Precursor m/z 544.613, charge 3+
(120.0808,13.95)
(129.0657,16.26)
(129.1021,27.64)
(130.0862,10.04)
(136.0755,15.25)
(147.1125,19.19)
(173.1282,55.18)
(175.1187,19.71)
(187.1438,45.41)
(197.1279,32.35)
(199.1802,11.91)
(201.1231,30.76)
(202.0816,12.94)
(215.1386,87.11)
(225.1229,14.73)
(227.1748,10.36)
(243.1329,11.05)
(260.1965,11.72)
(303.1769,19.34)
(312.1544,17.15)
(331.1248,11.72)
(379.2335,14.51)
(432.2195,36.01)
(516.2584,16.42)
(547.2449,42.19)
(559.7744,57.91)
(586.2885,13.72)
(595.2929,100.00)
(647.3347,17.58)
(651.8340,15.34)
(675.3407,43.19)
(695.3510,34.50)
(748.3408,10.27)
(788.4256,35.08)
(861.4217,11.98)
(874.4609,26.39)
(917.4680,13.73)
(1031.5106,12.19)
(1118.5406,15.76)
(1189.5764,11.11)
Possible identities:
1. ELSLASNELKDEGAR (99%)
PTMs: none; Formula: C67H114N20O27; Calculated monoisotopic mass: 1630.8162 Da; Bonds covered: 12 of 14; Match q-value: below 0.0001; Protein: Ribonuclease inhibitor (Rnh1, Q91VI7); Location: 283-297; Neutral mass: 1630.817 Da
Annotated peaks:
175.1187: y1
303.1769: y3
432.2195: y4
547.2449: y5
675.3407: y6
788.4256: y7
917.4680: y8
1031.5106: y9
516.2584: y9 2+
1118.5406: y10
559.7744: y10 2+
1189.5764: y11
595.2929: y11 2+
651.8340: y12 2+
695.3510: y13 2+
243.1329: b2
586.2885: y11-H2O 2+
225.1229: b2-H2O
312.1544: b3-H2O
215.1386: a2
129.0657: int. GA
173.1282: int. LS-CO
201.1231: int. LS
202.0816: int. SN
331.1248: int. SNE

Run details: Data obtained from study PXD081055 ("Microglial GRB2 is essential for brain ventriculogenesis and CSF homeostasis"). Taxon: Mus musculus. Protein digestion was performed with trypsin. The spectra come from Q Exactive Plus, and fragmentation was by HCD.